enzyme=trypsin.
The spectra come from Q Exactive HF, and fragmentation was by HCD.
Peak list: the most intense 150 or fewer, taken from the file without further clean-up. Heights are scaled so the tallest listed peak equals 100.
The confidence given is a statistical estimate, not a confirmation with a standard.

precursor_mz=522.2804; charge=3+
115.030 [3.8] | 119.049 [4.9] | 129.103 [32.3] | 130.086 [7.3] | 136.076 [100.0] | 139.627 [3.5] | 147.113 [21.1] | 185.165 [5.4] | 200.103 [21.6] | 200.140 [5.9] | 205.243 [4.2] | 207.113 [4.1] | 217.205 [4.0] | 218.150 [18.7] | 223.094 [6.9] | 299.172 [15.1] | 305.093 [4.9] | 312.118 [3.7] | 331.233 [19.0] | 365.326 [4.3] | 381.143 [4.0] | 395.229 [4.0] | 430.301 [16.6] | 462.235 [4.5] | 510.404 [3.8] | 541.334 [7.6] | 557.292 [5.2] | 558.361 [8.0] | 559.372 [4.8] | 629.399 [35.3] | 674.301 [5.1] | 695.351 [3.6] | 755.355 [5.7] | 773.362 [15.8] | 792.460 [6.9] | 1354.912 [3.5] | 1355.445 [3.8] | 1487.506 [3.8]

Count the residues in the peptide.
14 residues long.

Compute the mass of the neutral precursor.
1563.819 Da; that is (m/z − 1.00728) times 3.

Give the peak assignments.
147.113 y1
218.150 y2
331.233 y3
430.301 y4
558.361 y5
629.399 y6
792.460 y7
557.292 b5
773.362 b7
129.103 y1-H2O
130.086 y1-NH3
200.140 y2-H2O
541.334 y5-NH3
755.355 b7-H2O
200.103 internal AQ
299.172 internal AQV
462.235 internal YAQV
136.076 immonium Y

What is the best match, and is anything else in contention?
VKEEASEYAQVLAK
Match confidence: 99%

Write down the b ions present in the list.
b5 and b7.

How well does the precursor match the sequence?
Calculated m/z: 522.2788; error: +3.1 ppm.